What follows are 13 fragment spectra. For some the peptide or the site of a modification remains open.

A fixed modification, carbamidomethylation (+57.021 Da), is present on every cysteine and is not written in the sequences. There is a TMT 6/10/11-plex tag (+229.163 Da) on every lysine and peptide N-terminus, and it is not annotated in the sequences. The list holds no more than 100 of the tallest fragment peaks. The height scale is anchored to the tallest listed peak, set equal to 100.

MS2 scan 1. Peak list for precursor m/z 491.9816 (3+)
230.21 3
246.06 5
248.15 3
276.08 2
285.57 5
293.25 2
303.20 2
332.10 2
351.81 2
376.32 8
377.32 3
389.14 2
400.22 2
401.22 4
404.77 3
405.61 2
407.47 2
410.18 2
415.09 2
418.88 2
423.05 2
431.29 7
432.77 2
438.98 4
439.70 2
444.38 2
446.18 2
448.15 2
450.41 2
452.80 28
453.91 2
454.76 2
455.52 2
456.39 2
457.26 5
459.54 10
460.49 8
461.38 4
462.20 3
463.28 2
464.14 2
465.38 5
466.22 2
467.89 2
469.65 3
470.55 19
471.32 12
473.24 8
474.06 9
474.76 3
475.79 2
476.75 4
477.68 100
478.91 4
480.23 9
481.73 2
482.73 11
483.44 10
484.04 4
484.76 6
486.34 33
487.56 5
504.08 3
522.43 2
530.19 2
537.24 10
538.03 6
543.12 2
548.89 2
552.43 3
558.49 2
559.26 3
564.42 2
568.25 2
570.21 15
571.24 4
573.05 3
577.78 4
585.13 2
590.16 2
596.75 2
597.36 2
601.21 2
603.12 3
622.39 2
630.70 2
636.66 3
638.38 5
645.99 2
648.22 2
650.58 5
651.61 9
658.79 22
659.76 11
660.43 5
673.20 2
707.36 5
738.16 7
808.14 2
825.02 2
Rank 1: no confident match

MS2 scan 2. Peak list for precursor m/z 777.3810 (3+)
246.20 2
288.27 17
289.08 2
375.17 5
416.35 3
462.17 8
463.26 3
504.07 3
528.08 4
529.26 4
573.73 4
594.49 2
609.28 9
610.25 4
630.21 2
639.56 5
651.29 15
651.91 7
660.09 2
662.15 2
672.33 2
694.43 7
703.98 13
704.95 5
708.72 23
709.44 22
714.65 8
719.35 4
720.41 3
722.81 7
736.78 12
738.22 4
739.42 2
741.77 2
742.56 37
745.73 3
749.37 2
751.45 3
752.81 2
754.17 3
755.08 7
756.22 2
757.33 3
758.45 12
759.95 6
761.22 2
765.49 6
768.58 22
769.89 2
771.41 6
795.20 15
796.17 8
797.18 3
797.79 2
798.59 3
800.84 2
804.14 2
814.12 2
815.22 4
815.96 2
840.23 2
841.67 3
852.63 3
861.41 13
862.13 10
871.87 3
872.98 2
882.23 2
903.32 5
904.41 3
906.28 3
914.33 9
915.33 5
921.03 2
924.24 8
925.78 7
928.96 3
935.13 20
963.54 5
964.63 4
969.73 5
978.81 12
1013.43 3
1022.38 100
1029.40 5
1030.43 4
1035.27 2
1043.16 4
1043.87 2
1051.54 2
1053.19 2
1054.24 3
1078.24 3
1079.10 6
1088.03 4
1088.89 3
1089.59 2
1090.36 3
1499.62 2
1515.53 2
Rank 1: SMNLRPEEDDVPWEDLR, 85%
Modified residues: only the fixed ones
Molecular formula: C97[13C]4H157N26[15N]O34S
Theoretical neutral mass: 2329.1212 Da
From protein: N-alpha-acetyltransferase 25, NatB auxiliary subunit (Naa25, Q8BWZ3)
Order not fixed by the main ion series: S1-R5, P6-D9, P12-D15, L16-R17
Peak labels: y2 288.27; b9(2+) 651.29; b10(2+) 708.72; b11(2+) 758.45; y7 914.33; y7 M+1 915.33; b15(2+) 1022.38; y8 1029.40; y8 M+1 1030.43; y12 1499.62

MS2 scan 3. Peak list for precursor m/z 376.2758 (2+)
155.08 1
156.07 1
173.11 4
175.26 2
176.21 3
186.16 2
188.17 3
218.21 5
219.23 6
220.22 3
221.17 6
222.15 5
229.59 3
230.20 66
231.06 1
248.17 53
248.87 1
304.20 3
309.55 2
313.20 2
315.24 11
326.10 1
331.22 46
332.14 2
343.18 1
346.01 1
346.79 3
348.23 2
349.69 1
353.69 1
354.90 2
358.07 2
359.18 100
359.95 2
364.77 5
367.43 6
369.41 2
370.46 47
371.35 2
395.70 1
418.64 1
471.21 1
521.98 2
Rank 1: no reliable match

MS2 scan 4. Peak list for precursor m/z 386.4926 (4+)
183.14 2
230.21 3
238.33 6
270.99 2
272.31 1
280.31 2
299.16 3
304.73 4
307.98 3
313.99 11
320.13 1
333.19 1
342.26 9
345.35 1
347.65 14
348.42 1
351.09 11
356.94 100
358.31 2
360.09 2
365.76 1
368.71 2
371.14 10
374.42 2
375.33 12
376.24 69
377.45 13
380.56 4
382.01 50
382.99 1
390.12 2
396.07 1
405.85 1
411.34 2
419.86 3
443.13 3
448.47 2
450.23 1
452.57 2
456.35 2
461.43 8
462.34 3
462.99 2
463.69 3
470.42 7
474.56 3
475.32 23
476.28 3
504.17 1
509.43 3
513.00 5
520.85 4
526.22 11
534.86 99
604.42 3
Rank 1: RGRPAATEVK, 75%
Peak labels: b7(3+) 313.99; b8(3+) 356.94; b5-H2O(2+) 375.33; y1 376.24; precursor-H2O(4+) 382.01; b6(2+) 419.86; b2 443.13; b7-H2O(2+) 461.43; b7(2+) 470.42; y2 475.32; y2 M+1 476.28; b8-H2O(2+) or b8-NH3(2+) 526.22; b8(2+) 534.86; y3 604.42

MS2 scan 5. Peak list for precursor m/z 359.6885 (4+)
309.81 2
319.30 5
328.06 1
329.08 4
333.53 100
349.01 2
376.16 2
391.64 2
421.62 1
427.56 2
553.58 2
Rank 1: none found

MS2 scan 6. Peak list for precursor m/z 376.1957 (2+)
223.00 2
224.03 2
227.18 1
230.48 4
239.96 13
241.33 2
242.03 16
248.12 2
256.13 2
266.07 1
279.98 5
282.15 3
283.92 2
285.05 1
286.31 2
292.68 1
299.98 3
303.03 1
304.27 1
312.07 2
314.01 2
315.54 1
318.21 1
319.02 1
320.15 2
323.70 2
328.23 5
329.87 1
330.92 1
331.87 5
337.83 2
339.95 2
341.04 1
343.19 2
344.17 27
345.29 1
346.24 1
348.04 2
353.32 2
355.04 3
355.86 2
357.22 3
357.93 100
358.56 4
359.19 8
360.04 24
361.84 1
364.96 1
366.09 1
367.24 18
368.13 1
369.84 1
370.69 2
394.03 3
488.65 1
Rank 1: no reliable match

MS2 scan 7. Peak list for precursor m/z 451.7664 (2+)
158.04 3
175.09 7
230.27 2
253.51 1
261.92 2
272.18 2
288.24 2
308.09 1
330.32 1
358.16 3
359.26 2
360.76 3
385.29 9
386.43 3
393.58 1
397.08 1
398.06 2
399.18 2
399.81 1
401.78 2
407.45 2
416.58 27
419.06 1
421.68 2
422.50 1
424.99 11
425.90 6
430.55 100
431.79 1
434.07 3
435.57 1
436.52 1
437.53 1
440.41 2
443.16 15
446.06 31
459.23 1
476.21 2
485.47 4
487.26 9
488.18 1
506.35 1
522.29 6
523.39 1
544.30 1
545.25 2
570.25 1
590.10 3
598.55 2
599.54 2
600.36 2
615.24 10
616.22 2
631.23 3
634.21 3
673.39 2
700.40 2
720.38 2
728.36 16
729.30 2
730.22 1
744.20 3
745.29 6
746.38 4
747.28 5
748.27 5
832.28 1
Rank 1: GTVGSPR, 55%
Peak labels: y1-NH3 158.04; y1 175.09; y2 272.18; b3 487.26; b3 M+1 488.18; b5 631.23; a6 700.40; b6 728.36; b6 M+1 729.30

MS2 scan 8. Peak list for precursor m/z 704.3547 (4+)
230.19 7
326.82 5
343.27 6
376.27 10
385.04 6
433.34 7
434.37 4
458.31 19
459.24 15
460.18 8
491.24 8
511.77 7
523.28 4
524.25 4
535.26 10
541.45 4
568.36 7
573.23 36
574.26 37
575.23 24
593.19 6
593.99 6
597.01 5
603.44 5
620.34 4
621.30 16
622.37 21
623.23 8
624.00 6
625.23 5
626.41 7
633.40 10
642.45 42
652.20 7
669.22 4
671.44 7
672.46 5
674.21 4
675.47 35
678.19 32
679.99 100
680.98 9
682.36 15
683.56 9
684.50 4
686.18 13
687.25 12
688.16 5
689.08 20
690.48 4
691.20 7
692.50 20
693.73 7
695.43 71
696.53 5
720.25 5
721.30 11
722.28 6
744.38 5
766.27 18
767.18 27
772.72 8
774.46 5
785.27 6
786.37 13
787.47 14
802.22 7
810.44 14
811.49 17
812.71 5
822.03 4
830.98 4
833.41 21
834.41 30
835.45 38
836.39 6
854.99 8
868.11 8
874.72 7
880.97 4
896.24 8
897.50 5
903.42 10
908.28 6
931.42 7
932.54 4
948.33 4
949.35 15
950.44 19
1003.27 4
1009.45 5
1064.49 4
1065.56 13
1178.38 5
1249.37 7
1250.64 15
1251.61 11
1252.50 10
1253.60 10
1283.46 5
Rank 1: RQESGSS(ph)LEPPSGLALEDGAHVLR, 35% or RQES(ph)GSSLEPPSGLALEDGAHVLR, 30% or RQESGS(ph)SLEPPSGLALEDGAHVLR, 15%
The site of the modification is ambiguous.
Peak labels, assuming the first: y4 524.25; b9(2+) 642.45; precursor-H3PO4(4+) 679.99; b11-H3PO4(2+) 690.48; y15(2+) 766.27; b5 787.47; b13(2+) 811.49; y16(2+) 830.98; b14(2+) 868.11; b15(2+) 903.42; y9 1009.45; y12 1250.64; y12 M+1 1251.61; b9 1283.46

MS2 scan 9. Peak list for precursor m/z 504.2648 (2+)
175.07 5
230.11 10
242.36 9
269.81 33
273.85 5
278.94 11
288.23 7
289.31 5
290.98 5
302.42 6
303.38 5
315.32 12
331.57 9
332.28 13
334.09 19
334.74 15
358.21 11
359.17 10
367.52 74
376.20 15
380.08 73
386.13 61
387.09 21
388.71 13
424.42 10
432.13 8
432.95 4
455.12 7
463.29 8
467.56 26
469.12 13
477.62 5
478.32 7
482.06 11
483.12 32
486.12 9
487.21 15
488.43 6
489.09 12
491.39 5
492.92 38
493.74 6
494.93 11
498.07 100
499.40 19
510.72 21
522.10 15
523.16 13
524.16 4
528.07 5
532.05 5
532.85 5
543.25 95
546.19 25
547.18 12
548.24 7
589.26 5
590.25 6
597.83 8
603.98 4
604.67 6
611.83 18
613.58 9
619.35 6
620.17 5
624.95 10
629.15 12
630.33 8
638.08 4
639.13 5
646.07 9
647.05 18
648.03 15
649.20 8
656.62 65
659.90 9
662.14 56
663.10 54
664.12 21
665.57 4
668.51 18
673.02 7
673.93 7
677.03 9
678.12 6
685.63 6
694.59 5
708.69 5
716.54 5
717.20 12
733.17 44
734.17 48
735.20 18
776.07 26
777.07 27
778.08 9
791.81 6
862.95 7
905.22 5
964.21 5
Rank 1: no peptide assigned

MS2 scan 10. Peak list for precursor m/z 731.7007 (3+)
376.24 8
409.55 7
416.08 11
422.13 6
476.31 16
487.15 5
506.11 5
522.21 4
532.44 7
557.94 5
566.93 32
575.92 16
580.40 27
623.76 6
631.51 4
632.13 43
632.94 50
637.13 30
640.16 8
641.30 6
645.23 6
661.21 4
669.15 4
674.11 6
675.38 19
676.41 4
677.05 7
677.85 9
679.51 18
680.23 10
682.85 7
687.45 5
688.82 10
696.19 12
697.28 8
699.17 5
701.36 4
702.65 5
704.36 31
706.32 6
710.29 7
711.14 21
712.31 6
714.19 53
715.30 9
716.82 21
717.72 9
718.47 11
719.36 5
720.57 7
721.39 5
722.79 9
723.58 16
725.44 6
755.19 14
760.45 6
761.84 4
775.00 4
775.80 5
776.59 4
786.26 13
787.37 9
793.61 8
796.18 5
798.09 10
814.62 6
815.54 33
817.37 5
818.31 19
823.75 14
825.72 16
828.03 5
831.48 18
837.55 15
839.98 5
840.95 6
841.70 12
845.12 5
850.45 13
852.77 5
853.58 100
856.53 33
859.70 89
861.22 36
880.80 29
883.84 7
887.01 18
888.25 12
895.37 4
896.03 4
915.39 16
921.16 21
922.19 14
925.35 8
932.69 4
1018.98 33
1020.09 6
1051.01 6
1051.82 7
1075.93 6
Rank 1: unknown

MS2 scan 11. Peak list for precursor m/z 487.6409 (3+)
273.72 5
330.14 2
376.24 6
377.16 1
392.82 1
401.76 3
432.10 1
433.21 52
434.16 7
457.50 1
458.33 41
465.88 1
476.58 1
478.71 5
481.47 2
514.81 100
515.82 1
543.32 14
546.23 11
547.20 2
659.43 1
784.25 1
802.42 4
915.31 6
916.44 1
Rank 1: SGLSDIILGK, 90%
Modified residues: only the fixed ones
Molecular formula: C60[13C]8H119N13[15N]2O19
Theoretical neutral mass: 1459.9016 Da
From protein: Epidermal growth factor receptor substrate 15-like 1 (Eps15l1, Q60902)
Order not fixed by the main ion series: S1-I6
Peak labels: y3(2+) 273.72; y4(2+) 330.14; y1 376.24; y1 M+1 377.16; b6(2+) 401.76; y2 433.21; y2 M+1 434.16; b7(2+) 458.33; y7-H2O(2+) 478.71; b8(2+) 514.81; b9(2+) 543.32; y3 546.23; y3 M+1 547.20; y4 659.43; b6 802.42

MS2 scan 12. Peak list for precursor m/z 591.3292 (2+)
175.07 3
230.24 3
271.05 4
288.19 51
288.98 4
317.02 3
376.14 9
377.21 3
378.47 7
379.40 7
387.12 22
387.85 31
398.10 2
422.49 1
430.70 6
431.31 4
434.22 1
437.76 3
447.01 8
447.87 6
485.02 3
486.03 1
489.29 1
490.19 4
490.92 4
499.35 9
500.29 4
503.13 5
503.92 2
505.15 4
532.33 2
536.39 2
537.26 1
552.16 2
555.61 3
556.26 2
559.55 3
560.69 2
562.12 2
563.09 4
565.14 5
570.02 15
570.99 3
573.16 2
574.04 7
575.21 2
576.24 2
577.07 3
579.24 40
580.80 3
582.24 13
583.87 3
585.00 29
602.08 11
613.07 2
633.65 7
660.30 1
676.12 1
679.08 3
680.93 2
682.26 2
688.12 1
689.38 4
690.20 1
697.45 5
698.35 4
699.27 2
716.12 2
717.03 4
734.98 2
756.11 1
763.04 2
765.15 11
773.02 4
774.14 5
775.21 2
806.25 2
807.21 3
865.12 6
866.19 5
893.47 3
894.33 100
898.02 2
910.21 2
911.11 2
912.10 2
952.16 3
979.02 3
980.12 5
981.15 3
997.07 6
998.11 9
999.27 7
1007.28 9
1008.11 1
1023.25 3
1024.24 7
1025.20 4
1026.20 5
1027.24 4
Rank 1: SWVYELR, 50%
Peak labels: y1 175.07; y2 288.19; b1 317.02; b2-H2O 485.02; b2 503.13; y4-H2O 562.12; y4-NH3 563.09; a3 574.04; precursor-H2O(2+) 582.24; b3-NH3 585.00; b3 602.08; y5 679.08; b4 765.15; b5 894.33; b6 1007.28; b6 M+1 1008.11

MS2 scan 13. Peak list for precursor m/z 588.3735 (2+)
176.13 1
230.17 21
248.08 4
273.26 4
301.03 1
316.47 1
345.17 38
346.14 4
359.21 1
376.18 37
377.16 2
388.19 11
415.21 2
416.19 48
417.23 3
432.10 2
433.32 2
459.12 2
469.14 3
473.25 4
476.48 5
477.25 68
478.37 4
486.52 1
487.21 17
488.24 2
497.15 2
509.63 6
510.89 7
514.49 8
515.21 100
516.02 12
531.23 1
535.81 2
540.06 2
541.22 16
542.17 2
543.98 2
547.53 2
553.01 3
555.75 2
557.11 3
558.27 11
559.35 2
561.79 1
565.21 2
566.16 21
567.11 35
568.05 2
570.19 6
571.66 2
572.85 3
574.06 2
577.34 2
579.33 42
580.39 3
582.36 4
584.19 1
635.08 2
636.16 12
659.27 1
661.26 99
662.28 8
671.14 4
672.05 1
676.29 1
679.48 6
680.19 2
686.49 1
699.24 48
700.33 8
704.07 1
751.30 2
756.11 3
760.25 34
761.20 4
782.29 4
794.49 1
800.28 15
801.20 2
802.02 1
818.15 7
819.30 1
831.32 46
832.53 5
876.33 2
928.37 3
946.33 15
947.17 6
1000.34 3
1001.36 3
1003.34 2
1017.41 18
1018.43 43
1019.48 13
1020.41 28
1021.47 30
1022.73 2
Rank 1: DAVAITK, 40%
Peak labels: b1 345.17; y1 376.18; y1 M+1 377.16; a2 388.19; b2 416.19; b2 M+1 417.23; y2 477.25; y2 M+1 478.37; a3 487.21; b3-H2O 497.15; b3 515.21; b3 M+1 516.02; a4 558.27; precursor-H2O(2+) 579.33; y4 661.26; y4 M+1 662.28; b5 699.24; b5 M+1 700.33; y5 760.25; y5 M+1 761.20; b6-H2O 782.29; b6 800.28; b6 M+1 801.20; y6 831.32

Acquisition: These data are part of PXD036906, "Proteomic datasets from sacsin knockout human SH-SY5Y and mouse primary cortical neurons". The biological material was derived from Mus musculus. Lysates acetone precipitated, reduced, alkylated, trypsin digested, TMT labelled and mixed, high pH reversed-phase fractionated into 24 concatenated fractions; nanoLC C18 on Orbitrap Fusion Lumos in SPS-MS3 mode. enzyme=trypsin. Fragmentation used: CID. Fragment masses are of low resolution, good to about 0.5 m/z.